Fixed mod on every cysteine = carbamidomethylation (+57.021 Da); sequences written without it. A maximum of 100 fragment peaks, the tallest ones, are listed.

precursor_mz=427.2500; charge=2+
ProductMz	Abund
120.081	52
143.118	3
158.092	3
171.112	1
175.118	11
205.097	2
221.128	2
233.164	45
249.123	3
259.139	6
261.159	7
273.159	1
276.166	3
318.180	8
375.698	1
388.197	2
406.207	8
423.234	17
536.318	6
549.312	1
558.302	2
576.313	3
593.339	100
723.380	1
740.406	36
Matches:
- LFGIFTR (55%)
- LFGLFTR (45%)
The I/L forms fit the peaks equally well.
Observed mass: 852.485 Da
Explained peaks (top candidate): y1 +R = 175.118, y2 +T = 276.166, y3 +F = 423.234, y4 +I = 536.318, y5 +G = 593.339, y6 +F = 740.406, b2 +LF = 261.159, b3 +G = 318.180, y1-NH3 = 158.092, y2-NH3 = 259.139, y3-NH3 = 406.207, y5-NH3 = 576.313, y6-NH3 = 723.380, a2 = 233.164, internal GI-CO = 143.118, internal GI = 171.112, internal FG = 205.097, internal FT-CO = 221.128, internal FT = 249.123, imm. F = 120.081

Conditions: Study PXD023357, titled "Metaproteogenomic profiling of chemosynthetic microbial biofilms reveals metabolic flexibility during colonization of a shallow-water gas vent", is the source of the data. Recorded for this sample: organism: microbial mat metagenome (Epsilon- and Gammaproteobacteria); material: filamentous microbial biofilm; setting: shallow-water marine gas vent, about 3 m depth; extract: total protein, Laemmli buffer and urea, in-gel trypsin digest; method: label-free nanoLC-MS/MS, C18, Q Exactive HF, data-dependent acquisition. Enzymatic digestion was performed using trypsin.